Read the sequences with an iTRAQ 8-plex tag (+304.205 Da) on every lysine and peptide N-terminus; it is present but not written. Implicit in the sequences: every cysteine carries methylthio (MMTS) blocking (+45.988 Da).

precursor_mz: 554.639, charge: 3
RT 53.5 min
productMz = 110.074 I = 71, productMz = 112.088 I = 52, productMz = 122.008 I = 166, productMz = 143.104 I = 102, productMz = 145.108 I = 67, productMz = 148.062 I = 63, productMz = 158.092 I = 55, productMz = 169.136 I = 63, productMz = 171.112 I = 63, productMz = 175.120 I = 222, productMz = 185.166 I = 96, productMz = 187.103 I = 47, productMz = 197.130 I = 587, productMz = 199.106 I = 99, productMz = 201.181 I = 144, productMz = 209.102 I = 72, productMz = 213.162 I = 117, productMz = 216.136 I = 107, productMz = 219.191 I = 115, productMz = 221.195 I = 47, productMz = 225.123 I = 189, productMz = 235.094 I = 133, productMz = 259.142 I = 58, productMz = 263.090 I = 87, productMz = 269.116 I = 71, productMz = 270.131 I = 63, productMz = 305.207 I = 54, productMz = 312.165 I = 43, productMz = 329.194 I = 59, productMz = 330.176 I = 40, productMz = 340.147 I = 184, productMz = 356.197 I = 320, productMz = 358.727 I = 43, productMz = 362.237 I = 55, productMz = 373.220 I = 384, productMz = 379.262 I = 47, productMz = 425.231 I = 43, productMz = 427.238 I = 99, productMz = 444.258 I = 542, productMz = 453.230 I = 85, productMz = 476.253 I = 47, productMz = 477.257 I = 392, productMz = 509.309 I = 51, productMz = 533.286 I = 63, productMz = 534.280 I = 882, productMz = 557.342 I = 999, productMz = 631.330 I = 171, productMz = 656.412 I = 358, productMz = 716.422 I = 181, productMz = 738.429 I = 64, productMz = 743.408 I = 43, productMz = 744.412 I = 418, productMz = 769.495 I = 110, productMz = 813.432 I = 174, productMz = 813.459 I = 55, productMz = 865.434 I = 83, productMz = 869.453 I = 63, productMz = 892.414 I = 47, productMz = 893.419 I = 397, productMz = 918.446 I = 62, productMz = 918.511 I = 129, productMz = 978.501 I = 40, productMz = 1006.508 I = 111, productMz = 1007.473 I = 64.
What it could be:
1. GDGPICLVLAPTR - 0.99
PTMs: only the fixed ones
Chemical formula: C65[13C]7H124N19[15N]O20S2
Calculated monoisotopic mass: 1660.8947 Da
Intensity explained: 63%
Backbone bonds with an ion: 11 of 12
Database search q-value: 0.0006
Residues whose order the peaks leave open: P11-T12
Explained peaks: 557.342 = y5 | 534.280 = b3 | 444.258 = y4 | 744.412 = b5 | 893.419 = b6 | 477.257 = b2 | 373.220 = y3 | 656.412 = y6 | 356.197 = y3-NH3 | 175.120 = y1 | 716.422 = a5 | 631.330 = b4 | 235.094 = internal IC-CO | 213.162 = internal LV | 1006.508 = b7 | 769.495 = y7 | 427.238 = y4-NH3 | 185.166 = internal LV-CO | 263.090 = internal IC | 259.142 = y2-NH3 | 158.092 = y1-NH3 | 362.237 = b1 | 112.088 = immonium R-NH3 | 978.501 = a7

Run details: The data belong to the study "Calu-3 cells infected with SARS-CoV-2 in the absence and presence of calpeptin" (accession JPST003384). Species sampled: Homo sapiens. Conditions of this sample: strain: Calu-3; material: cells. The proteins underwent trypsin digestion. For these measurements the instrument was TripleTOF 5600.